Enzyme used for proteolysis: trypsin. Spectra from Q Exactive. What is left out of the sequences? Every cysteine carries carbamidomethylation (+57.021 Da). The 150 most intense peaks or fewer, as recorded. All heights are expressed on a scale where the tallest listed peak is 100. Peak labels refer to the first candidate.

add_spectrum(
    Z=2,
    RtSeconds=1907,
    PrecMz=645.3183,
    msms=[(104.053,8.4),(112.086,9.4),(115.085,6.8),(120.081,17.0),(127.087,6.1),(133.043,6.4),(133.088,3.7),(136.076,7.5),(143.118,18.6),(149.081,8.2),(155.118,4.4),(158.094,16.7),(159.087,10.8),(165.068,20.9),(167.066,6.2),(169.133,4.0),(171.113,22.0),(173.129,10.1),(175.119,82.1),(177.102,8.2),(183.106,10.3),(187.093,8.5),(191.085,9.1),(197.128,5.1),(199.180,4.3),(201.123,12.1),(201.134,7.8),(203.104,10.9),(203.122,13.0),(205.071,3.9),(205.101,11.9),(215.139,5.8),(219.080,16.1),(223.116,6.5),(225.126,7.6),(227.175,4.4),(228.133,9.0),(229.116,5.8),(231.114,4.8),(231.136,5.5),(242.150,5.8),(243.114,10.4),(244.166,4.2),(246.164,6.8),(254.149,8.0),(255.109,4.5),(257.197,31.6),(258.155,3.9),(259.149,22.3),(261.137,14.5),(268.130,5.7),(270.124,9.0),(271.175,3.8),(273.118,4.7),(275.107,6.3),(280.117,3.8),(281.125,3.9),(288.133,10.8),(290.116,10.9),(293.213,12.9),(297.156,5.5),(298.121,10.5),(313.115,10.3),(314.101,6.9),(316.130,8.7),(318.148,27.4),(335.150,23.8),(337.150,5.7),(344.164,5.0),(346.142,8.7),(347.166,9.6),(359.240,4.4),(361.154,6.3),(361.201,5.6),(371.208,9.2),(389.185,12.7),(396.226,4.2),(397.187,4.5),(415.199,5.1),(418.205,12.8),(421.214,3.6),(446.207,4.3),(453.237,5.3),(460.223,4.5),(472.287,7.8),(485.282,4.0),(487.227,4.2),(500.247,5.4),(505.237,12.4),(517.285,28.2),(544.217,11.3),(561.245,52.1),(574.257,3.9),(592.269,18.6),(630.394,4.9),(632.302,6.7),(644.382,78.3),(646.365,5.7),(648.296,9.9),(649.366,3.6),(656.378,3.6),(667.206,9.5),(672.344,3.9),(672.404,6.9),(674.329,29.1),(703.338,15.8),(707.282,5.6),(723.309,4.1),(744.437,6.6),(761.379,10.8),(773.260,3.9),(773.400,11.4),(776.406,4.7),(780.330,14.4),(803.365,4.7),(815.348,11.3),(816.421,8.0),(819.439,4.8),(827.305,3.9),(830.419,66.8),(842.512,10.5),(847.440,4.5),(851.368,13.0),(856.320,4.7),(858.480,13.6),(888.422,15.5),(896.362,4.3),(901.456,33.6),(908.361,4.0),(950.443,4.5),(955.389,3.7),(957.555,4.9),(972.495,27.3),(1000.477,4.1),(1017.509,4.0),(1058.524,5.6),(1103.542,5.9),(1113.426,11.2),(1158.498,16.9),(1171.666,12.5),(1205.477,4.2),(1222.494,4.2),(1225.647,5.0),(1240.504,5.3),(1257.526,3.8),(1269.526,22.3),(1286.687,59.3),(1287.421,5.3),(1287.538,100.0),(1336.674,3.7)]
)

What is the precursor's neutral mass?
It is 1288.622 Da, since (m/z − 1.00728) × 2 gives that value.

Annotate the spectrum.
175.119 = y1 +R, 335.150 = y2 +C, 561.245 = y4 +PE, 674.329 = y5 +I, 773.400 = y6 +V, 830.419 = y7 +G, 901.456 = y8 +A, 972.495 = y9 +A, 171.113 = b2 +AV, 318.148 = b3 +M[Oxidation], 389.185 = b4 +A, 460.223 = b5 +A, 158.094 = y1-NH3, 544.217 = y4-NH3, 254.149 = b3-CH4SO, 396.226 = b5-CH4SO, 143.118 = a2, 228.133 = int(AGV), 290.116 = int(M[Oxidation]AA), 104.053 = imm. M, 112.086 = imm. R-NH3, 133.043 = imm. C(cam)

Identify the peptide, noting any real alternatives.
AVM[Oxidation]AAGVIPECR - confident

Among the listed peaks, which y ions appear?
y1, y2, y4, y5, y6, y7, y8 and y9.

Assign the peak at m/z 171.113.
Ion: b2. m/z: 171.113. Corresponds to the first 2 residues (AV), charge 1+.

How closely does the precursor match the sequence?
The theoretical m/z is 645.3207, which gives an error of -3.7 ppm.